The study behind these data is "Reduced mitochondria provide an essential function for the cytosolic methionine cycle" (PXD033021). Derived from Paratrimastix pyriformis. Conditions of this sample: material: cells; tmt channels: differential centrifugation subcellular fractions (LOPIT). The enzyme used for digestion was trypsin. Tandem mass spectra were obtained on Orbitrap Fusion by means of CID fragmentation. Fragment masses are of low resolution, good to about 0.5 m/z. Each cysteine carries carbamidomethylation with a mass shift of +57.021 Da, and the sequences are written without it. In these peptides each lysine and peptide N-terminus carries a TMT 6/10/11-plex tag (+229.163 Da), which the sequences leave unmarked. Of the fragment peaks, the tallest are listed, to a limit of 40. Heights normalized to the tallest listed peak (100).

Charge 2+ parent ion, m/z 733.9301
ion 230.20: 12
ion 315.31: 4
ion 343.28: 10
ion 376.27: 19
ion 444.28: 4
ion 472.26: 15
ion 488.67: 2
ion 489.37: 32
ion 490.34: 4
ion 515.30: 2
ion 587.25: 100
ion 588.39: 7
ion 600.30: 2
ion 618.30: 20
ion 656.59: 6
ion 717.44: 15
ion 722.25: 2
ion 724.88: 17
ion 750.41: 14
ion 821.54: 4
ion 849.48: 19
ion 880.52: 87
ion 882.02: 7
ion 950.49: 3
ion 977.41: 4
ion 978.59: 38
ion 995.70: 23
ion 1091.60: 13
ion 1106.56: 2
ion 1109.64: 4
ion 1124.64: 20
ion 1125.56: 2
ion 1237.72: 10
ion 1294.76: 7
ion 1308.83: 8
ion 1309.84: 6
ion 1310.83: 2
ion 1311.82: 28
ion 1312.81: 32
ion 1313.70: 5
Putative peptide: LEDYVELK [99%]
Modifications: only the fixed ones | Precursor mass error: +1.5 ppm | Matched intensity: 77% | Backbone bonds with an ion: 7 of 7 | Protein's organism: Paratrimastix pyriformis | Observed mass: 1465.846 Da
What each peak is: a1 at 315.31, b1 at 343.28, y1 at 376.27, a2 at 444.28, b2 at 472.26, y2 at 489.37, y2 13C at 490.34, b3 at 587.25, b3 13C at 588.39, y3 at 618.30, y4 at 717.44, prec-H2O^2 at 724.88, b4 at 750.41, a5 at 821.54, b5 at 849.48, y5 at 880.52, a6 at 950.49, b6 at 978.59, y6 at 995.70, b7 at 1091.60, y7-H2O at 1106.56, y7 at 1124.64, y7 13C at 1125.56